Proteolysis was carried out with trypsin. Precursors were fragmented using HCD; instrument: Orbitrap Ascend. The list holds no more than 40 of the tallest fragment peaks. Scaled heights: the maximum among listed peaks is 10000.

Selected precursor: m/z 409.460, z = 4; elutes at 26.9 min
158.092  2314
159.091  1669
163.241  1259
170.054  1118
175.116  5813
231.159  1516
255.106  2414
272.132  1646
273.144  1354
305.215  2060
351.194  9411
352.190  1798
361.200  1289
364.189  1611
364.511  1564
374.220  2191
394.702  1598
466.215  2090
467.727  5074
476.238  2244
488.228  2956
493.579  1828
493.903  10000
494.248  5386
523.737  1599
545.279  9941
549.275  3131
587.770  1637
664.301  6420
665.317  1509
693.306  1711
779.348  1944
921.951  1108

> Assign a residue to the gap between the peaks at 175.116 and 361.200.
Observed 186.084, residue mass 186.079, matched to tryptophan (W).

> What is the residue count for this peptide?
11 residues long.

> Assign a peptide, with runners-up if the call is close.
[TMTpro]-RGADDDRPSWR
Certainty: 0.99
Alternative assignments: none

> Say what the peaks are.
y1-NH3 (158.092) | W immonium (159.091) | y1 (175.116) | b1^2 (231.159) | y4^2 (273.144) | tag ion (305.215) | y5^2 (351.194) | y2 (361.200) | b7^3 (364.189) | y7^2 (466.215) | b6^2 (467.727) | y8^2 (523.737) | y4 (545.279) | y10^2 (587.770)

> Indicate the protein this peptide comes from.
Eukaryotic translation initiation factor 3 subunit A (EIF3A, Q14152, Homo sapiens), residues 980 to 990 (shared; other genes: 1).

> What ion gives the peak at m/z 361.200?
The peak at m/z 361.200 belongs to y2, i.e. the last 2 residues (WR), charge 1+.

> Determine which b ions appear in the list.
b1, b6 and b7.

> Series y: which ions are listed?
y1, y2, y4, y5, y7, y8 and y10.